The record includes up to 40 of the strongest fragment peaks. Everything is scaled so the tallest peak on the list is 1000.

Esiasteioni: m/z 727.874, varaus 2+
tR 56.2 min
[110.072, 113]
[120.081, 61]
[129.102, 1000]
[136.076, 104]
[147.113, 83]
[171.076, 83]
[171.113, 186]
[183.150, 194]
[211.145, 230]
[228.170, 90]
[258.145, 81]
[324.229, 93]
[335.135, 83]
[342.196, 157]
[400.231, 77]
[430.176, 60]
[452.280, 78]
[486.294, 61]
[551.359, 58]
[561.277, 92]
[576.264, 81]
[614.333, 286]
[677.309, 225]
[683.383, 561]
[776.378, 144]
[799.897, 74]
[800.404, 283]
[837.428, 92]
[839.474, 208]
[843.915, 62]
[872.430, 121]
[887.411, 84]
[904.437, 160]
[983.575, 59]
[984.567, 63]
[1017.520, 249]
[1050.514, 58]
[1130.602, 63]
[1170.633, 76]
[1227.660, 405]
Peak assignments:
y1 +K: 147.113
y5: 561.277
y7 +YI: 837.428
y1-H2O: 129.102
immonium H: 110.072
immonium F: 120.081
immonium Y: 136.076
Proposed peptide: KFENVYIGYGHK (high)
Modified residues: none; Theoretical neutral mass: 1453.7354 Da; Backbone bonds with an ion: 3 of 11; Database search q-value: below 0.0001

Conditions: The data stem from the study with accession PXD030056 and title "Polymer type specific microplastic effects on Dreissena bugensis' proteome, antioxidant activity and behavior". Organism: Dreissena rostriformis bugensis. Recorded for this sample: material: digestive gland. The digestion used trypsin. MS/MS acquired on Q Exactive HF-X.